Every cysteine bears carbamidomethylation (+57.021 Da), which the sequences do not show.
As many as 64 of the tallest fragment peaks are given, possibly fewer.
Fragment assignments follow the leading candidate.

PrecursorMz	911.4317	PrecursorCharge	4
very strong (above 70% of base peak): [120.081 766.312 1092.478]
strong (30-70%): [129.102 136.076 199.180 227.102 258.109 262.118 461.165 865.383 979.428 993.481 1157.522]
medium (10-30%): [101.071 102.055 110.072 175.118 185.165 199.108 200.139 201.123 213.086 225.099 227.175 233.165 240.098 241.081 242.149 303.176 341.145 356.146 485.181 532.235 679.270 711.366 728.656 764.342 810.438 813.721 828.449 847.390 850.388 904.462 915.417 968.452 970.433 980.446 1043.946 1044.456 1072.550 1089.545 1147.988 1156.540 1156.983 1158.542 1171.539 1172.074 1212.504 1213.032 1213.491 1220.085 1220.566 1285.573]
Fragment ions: 101.071 = imm. Q, 102.055 = imm. E, 120.081 = imm. F, 136.076 = imm. Y, 175.118 = y1, 199.108 = internal EP-CO, 199.180 = a2, 201.123 = internal TV, 227.102 = internal EP, 227.175 = b2, 240.098 = internal QE-H2O, 242.149 = internal IQ, 258.109 = internal QE, 262.118 = internal FN, 303.176 = y2, 356.146 = internal EPE, 679.270 = y5, 711.366 = b8-H2O, 728.656 = y18+++, 764.342 = y12++, 766.312 = y6, 810.438 = b9-H2O, 828.449 = b9, 850.388 = y14++, 865.383 = y7, 970.433 = y16-H2O++, 979.428 = y16++, 993.481 = y8, 1043.946 = y17++, 1044.456 = y17++ iso1, 1089.545 = b11, 1092.478 = y18++, 1147.988 = y19-H2O++, 1156.540 = y9, 1156.983 = y19++, 1212.504 = y20-NH3++, 1285.573 = y10
Peptide candidates: {"LLGADSATVFNIQEPEEETANQEYKVSSCEQR": 0.99}
Mods: only the fixed ones
Molecular formula: C153H240N42O59S
Precursor mass error: +5.1 ppm
Intensity explained: 66%
Bonds covered: 17 of 31
Protein: Palladin (PALLD, Q8WX93)
Protein positions: 936-967
Protein's organism: Homo sapiens

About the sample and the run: Sample source (organism): Homo sapiens. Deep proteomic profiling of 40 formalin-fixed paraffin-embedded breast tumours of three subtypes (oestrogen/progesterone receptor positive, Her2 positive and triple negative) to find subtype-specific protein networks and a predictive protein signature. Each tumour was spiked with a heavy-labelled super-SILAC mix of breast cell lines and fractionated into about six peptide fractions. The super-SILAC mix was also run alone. Sample conditions: material: breast tumour tissue (FFPE) spiked with super-SILAC mix. The proteins had been digested by trypsin. MS2 fragmentation method: HCD.